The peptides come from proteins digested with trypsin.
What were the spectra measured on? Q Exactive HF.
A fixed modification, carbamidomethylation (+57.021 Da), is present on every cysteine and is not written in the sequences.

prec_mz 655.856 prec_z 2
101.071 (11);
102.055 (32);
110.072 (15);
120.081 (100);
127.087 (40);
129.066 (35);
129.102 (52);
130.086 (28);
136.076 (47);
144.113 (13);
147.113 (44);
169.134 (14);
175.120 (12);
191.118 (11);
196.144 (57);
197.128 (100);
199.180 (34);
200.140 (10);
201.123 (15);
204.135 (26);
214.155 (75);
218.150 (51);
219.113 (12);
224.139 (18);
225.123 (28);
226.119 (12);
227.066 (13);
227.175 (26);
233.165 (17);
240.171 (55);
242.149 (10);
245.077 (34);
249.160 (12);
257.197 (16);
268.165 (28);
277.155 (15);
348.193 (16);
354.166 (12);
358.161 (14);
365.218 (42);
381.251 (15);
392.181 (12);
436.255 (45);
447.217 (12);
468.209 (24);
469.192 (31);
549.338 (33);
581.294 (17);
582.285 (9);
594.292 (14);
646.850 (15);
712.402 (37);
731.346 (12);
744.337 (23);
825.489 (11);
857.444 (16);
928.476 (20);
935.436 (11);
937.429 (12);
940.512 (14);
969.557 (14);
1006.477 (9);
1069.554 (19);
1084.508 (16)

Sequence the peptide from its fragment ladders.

The precursor m/z of 655.856 at charge 2+ translates to a neutral mass of 1309.697 Da.

From a start of water plus a proton (19.018), the y ions read from the C-terminal end:
y1 147.113: +128.095 = K
y2 218.150: +71.037 = A
y3 365.218: +147.068 = F
y4 436.255: +71.037 = A
y5 549.338: +113.083 = L/I
y6 712.402: +163.064 = Y
y7 825.489: +113.087 = L/I
y8 940.512: +115.023 = D
y9 1069.554: +129.042 = E
From the last y ion up to MH+: 241.15 = possibly L/I + Q (order not shown)

These steps get as far as [gap 241.15]EDLYLAFAK, leaving the gaps open. Any L could be I.

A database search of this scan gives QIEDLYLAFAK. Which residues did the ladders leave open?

241.15: QI, 241.143 by calculation
The whole peptide comes to 1309.692 Da, against 1309.697 measured.

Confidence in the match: 99%
Fragment matches: 147.11 y1+, 218.15 y2+, 365.22 y3+, 436.26 y4+, 549.34 y5+, 712.40 y6+, 825.49 y7+, 940.51 y8+, 1069.55 y9+, 242.15 b2+, 129.10 y1-H2O+, 130.09 y1-NH3+, 200.14 y2-H2O+, 201.12 y2-NH3+, 348.19 y3-NH3+, 224.14 b2-H2O+, 225.12 b2-NH3+, 354.17 b3-NH3+, 468.21 b4-H2O+, 469.19 b4-NH3+, 581.29 b5-H2O+, 857.44 b7-H2O+, 928.48 b8-H2O+, 101.07 a1+, 214.16 a2+, 646.85 p-H2O++, 191.12 int AF-CO, 219.11 int AF, 227.07 int ED-H2O, 245.08 int ED, 249.16 int LY-CO, 277.16 int LY, 358.16 int IED, 392.18 int DLY, 102.06 immonium E, 120.08 immonium F, 136.08 immonium Y